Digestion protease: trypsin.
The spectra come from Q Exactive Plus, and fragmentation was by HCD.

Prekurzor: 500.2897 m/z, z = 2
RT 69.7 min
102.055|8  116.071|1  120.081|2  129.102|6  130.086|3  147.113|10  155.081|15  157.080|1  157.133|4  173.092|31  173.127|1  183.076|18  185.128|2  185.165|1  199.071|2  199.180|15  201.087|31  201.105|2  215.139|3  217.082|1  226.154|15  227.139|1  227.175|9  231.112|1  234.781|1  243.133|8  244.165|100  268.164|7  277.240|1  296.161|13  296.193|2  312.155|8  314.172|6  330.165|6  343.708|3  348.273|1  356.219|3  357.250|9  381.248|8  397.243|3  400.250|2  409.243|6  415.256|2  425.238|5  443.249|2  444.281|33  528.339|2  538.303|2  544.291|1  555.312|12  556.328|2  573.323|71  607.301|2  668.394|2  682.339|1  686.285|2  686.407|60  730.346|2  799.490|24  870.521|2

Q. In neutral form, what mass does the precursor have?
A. By the relation M = (m/z − 1.00728) × 2, M is 998.565 Da.

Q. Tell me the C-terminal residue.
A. K (lysine).

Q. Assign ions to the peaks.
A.
ion	m/z
a1	102.06
y1-H2O	129.10
y1-NH3	130.09
y1	147.11
internal AL-CO	157.13
a2	173.09
b2-H2O	183.08
internal AL	185.13
internal ES-H2O	199.07
internal LL-CO	199.18
b2	201.09
internal LE-CO	215.14
internal ES	217.08
y2-H2O	226.15
y2-NH3	227.14
internal LL	227.18
internal LE	243.13
y2	244.17
b3-H2O	296.16
internal LES-H2O	312.16
b3	314.17
internal LES	330.17
y6^2+	343.71
internal LLE	356.22
y3	357.25
y7^2+	400.25
b4-H2O	409.24
internal LLES	443.25
y4	444.28
y5-H2O	555.31
y5	573.32
y6-H2O	668.39
y6	686.41
y7	799.49
y8	870.52

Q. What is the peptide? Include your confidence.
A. EALLESLPK
Confidence: confident